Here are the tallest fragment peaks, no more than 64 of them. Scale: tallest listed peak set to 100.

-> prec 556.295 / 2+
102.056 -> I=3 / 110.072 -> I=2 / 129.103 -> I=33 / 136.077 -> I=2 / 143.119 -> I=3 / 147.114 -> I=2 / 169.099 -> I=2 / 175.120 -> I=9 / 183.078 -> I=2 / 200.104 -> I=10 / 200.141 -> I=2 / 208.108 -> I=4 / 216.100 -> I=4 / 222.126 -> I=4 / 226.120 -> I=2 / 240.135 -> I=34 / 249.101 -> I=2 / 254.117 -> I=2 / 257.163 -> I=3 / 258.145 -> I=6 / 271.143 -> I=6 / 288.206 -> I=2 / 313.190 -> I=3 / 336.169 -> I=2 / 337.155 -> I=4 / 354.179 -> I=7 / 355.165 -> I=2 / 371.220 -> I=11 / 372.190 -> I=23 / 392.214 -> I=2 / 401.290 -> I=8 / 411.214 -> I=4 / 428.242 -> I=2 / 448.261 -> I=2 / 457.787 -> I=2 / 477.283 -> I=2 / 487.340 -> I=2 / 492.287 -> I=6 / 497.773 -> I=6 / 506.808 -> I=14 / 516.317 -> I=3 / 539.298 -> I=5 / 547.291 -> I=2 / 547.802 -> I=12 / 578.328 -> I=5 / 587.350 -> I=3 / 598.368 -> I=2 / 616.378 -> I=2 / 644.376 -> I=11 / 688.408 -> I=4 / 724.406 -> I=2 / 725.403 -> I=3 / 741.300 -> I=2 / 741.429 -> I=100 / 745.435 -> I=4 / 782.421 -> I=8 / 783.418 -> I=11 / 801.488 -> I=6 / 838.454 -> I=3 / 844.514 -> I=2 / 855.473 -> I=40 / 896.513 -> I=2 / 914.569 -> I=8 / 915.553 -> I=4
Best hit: ESLGFTSSKR [90%]
Formula: C47H78N14O17; Explained intensity: 7%; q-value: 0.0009; Source protein: DNA topoisomerase 3 (topB, A0A8S0VX17); Taxon: Acididesulfobacillus acetoxydans
Peak identities:
- y1, 175.120
- y4, 477.283
- y5, 578.328
- y6, 725.403
- y7, 782.421
- y8 2+, 448.261
- a1, 102.056
- prec-H2O 2+, 547.291

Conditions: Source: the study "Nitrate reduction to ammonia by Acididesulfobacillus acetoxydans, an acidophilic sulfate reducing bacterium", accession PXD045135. The biological source of the sample is Acididesulfobacillus acetoxydans. Protein cleavage by trypsin. Fragmentation: HCD; instrument: Orbitrap Exploris 480.